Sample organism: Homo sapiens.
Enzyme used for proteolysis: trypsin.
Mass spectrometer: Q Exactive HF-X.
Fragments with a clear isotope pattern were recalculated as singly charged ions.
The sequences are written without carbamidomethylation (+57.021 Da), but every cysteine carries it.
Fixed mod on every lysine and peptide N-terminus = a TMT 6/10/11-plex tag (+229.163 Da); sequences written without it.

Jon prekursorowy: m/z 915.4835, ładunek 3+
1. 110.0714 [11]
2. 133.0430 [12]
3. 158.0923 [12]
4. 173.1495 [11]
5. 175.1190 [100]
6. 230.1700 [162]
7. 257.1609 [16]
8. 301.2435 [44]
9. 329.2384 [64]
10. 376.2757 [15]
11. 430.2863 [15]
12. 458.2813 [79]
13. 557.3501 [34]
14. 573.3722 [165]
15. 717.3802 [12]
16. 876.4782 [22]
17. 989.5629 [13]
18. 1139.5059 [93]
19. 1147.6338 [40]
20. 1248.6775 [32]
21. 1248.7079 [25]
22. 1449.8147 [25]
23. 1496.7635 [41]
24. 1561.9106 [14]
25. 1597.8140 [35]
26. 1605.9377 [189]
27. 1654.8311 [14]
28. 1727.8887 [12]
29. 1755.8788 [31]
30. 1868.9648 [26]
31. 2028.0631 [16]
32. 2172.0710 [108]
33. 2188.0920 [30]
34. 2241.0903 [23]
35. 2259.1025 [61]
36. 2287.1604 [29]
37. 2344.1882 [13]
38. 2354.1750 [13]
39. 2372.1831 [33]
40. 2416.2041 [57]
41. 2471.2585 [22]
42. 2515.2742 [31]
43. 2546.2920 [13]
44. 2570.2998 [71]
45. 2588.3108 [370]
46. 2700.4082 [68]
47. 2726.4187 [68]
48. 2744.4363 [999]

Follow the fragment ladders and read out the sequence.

The precursor sits at m/z 915.4835 with charge 3+, so the neutral mass is 2743.429 Da.

y ladder (C-terminus first), start = water + proton (19.018):
y1 175.1190: +156.1012 = R
y 573.3722: +398.2532 = a gap (residues unknown)
y 876.4782: +303.1060 = a gap (residues unknown)
y 989.5629: +113.0847 = L/I
y 1147.6338: +158.0709 = a mass that would fit A + S, or G + T
y 1248.6775: +101.0437 = T
y 1605.9377: +357.2602 = K(+229.16)
y 2028.0631: +422.1254 = a gap (residues unknown)
y 2188.0920: +160.0289 = C(+57.02)
y 2287.1604: +99.0684 = V
y 2416.2041: +129.0437 = E
Taking the last y ion from MH+ leaves 328.23 = V with the terminal +229.16

b series from the N-terminal end, starting value H+ (1.007):
b1 329.2384: +328.2311 = V with the terminal +229.16
b2 458.2813: +129.0429 = E
b3 557.3501: +99.0688 = V
b4 717.3802: +160.0301 = C(+57.02)
b 1139.5059: +422.1257 = a gap (residues unknown)
b 1496.7635: +357.2576 = K(+229.16)
b 1597.8140: +101.0505 = T
b 1654.8311: +57.0171 = G
b 1755.8788: +101.0477 = T
b 1868.9648: +113.0860 = L/I
b 2172.0710: +303.1062 = a gap (residues unknown)
b 2259.1025: +87.0315 = S
b 2372.1831: +113.0806 = L/I
b 2471.2585: +99.0754 = V
How far from the last b ion to MH+ minus water? 255.17 = a mass that would fit R + V

Given the precursor mass, the b ion at 2471.2585 and the y ion at 175.1190 break bonds that are 99.07 apart: V

Sequence with mass gaps: VEVC[422.1257]KTGTL[303.1062]SLVVR. Read L as L or I.

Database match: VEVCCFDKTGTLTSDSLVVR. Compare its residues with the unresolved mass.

Gap 422.1257 -> C(cam)FD (422.126)
Gap 303.1062 -> TSD (303.107)
Whole peptide: calculated 2743.429 Da, measured 2743.429.

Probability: 99%
Fragment matches: y1 (175.12), y5 (573.37), y8 (876.48), y9 (989.56), y11 (1147.63), y12 (1248.68), y13 (1605.94), y16 (2028.06), y17 (2188.09), y18 (2287.16), y19 (2416.20), b1 (329.24), b2 (458.28), b3 (557.35), b4 (717.38), b7 (1139.51), b8 (1496.76), b9 (1597.81), b10 (1654.83), b11 (1755.88), b12 (1868.96), b15 (2172.07), b16 (2259.10), b17 (2372.18), b18 (2471.26), y1-NH3 (158.09), y2-NH3 (257.16), b16-H2O (2241.09), b17-H2O (2354.18), a1 (301.24), a2 (430.29), a11 (1727.89), a17 (2344.19), precursor (2744.44), immonium C(cam) (133.04), whole tag (230.17)